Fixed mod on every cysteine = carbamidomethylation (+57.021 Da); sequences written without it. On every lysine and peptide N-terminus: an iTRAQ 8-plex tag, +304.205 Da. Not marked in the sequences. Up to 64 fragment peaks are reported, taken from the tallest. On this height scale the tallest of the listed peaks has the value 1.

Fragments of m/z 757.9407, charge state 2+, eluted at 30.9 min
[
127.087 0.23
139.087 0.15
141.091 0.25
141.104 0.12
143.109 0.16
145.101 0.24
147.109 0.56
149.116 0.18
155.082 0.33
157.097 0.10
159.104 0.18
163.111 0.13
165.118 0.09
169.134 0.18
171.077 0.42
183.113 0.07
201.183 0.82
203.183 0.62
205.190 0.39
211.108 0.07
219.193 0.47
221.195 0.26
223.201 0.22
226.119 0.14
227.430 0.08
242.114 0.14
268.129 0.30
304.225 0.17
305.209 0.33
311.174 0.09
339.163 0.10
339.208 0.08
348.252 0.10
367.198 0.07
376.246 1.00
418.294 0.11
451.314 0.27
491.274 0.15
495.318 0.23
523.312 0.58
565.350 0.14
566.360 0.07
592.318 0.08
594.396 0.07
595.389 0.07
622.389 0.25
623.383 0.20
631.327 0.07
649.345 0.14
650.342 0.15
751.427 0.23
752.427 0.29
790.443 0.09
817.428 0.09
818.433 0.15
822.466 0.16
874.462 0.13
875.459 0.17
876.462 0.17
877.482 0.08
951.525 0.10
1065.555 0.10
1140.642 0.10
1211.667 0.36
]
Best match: AFVEAQNK (prob. 0.98)
PTMs: only the fixed ones
Elemental formula: C54[13C]14H111N17[15N]2O19
Monoisotopic mass: 1513.8714 Da
Bond coverage: 7 of 7
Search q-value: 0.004
Precursor neutral mass: 1513.867 Da
Residues whose order the peaks leave open: none
Annotation: 376.25 -> b_1, 523.31 -> b_2, 305.21 -> whole tag, 451.31 -> y_1, 622.39 -> b_3, 495.32 -> a_2, 751.43 -> b_4, 876.46 -> y_5-NH3, 822.47 -> b_5, 565.35 -> y_2, 348.25 -> a_1, 594.40 -> a_3

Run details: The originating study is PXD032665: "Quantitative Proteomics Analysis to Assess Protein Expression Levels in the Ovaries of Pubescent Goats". The biological material was derived from Capra hircus. The sample: strain: Anhui white goat; material: ovary; itraq mix: prepubertal and pubertal ovaries. Peptides were produced with trypsin as the protease. The experiment used Q Exactive HF as its mass spectrometer.